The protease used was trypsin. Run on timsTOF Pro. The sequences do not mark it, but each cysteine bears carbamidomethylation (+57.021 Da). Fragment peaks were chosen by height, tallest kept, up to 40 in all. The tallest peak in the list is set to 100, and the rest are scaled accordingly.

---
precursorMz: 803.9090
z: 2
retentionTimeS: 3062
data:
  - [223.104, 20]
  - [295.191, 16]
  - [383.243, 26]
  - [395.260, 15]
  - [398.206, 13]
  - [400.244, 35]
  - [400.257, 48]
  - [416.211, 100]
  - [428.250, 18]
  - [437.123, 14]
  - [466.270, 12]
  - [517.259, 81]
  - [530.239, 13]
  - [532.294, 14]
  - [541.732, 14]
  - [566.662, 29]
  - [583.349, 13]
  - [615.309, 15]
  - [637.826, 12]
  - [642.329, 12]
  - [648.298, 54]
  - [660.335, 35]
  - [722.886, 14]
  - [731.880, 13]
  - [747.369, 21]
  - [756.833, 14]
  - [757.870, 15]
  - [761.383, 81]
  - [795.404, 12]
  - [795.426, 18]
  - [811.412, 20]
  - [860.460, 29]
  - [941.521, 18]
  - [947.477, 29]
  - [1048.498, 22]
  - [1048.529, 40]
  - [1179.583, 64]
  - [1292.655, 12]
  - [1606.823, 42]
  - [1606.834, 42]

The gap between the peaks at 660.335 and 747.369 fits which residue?
The residue matching the gap of 87.034 is serine (S), residue mass 87.032.

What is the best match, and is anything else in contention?
GSLGLMTSVLMTPDGK (99%)

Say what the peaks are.
398.21 is y4-H2O | 416.21 is y4 | 428.25 is b5 | 517.26 is y5 | 637.83 is y12-H2O++ | 642.33 is b7-H2O | 648.30 is y6 | 660.34 is b7 | 722.89 is y14-H2O++ | 731.88 is y14++ | 747.37 is b8 | 761.38 is y7 | 795.40 is precursor-NH3++ | 860.46 is y8 | 947.48 is y9 | 1048.53 is y10 | 1292.66 is y12

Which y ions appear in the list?
y4, y5, y6, y7, y8, y9, y10, y12 and y14.

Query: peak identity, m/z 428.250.
m/z 428.250 is b5: the first 5 residues (GSLGL), charge 1+.

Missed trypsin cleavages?
The peptide contains none.